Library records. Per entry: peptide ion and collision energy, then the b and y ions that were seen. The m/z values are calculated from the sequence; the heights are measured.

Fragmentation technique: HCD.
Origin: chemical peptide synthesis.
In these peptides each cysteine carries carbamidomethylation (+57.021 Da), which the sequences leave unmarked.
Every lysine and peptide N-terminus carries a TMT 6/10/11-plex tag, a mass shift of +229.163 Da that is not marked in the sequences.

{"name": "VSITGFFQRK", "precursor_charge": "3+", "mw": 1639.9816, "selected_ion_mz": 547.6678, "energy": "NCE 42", "mzs": [329.239, 376.276, 404.256, 416.271, 506.301, 529.355, 556.824, 613.366, 630.402, 633.364, 656.882, 660.435, 687.424, 807.504, 834.492, 954.572, 981.561, 1011.594, 1109.619, 1112.641, 1312.757], "intensities": [67, 100, 6, 84, 8, 46, 10, 4, 34, 9, 39, 7, 97, 33, 40, 9, 8, 11, 6, 20, 16], "assignment": ["b1", "y1", "y4^2+", "b2", "y6^2+", "b3", "y7^2+", "y8^2+", "b4", "b9^2+", "y9^2+", "y3", "b5", "y4", "b6", "y5", "b7", "y6", "b8", "y7", "y9"]}

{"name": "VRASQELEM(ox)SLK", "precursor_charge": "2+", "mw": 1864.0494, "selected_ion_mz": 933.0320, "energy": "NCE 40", "mzs": [329.239, 376.276, 485.340, 489.360, 571.822, 576.392, 771.467, 900.510, 1013.594, 1142.637], "intensities": [26, 100, 16, 46, 7, 22, 10, 48, 11, 31], "assignment": ["b1", "y1", "b2", "y2", "b8^2+", "y3", "b5", "b6", "b7", "b8"]}

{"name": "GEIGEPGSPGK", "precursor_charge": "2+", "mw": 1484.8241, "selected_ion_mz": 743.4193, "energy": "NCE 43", "mzs": [287.192, 376.276, 416.234, 433.297, 529.318, 530.350, 586.340, 617.382, 674.403, 715.382, 771.456, 812.435, 869.457, 900.499, 956.489, 957.520, 1070.604], "intensities": [22, 27, 100, 9, 26, 82, 36, 12, 9, 45, 48, 4, 5, 1, 6, 9, 2], "assignment": ["b1", "y1", "b2", "y2", "b3", "y3", "b4", "y4", "y5", "b5", "y6", "b6", "b7", "y7", "b8", "y8", "y9"]}

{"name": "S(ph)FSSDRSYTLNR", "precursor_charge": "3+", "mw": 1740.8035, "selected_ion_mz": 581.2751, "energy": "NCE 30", "mzs": [175.119, 289.162, 397.169, 402.246, 455.249, 495.218, 503.294, 512.762, 556.278, 599.794, 620.266, 631.269, 666.357, 670.790, 673.328, 727.332, 753.389, 784.353, 833.328], "intensities": [55, 6, 23, 12, 100, 17, 27, 13, 21, 17, 5, 5, 12, 5, 39, 6, 37, 15, 12], "assignment": ["y1", "y2", "b1", "y3", "y7^2+", "b6^2+", "y4", "y8^2+", "y9^2+", "y10^2+", "b8^2+", "b3", "y5", "b9^2+", "y11^2+", "b10^2+", "y6", "b11^2+", "b5"]}

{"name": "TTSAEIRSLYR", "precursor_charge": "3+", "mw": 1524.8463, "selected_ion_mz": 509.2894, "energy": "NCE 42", "mzs": [175.119, 331.218, 338.182, 347.703, 404.245, 432.266, 451.266, 494.785, 504.285, 519.298, 538.298, 547.801, 590.335, 594.843, 598.325, 676.375, 719.377, 832.461], "intensities": [72, 14, 13, 6, 100, 15, 9, 18, 4, 41, 59, 5, 38, 10, 10, 9, 40, 3], "assignment": ["y1", "b1", "y2", "y5^2+", "y6^2+", "b2", "y3", "b7^2+", "y8^2+", "b3", "y4", "y9^2+", "b4", "b9^2+", "y10^2+", "b10^2+", "b5", "b6"]}

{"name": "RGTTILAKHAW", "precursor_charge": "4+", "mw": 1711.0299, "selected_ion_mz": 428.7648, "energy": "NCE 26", "mzs": [205.097, 276.134, 379.740, 413.193, 433.955, 436.282, 471.800, 477.790, 479.642, 503.321, 534.332, 650.429], "intensities": [8, 8, 3, 2, 100, 5, 6, 2, 53, 14, 1, 16], "assignment": ["y1", "y2", "b5^2+", "y3", "b8^3+", "b6^2+", "b7^2+", "y6^2+", "b9^3+", "b10^3+", "y7^2+", "b8^2+"]}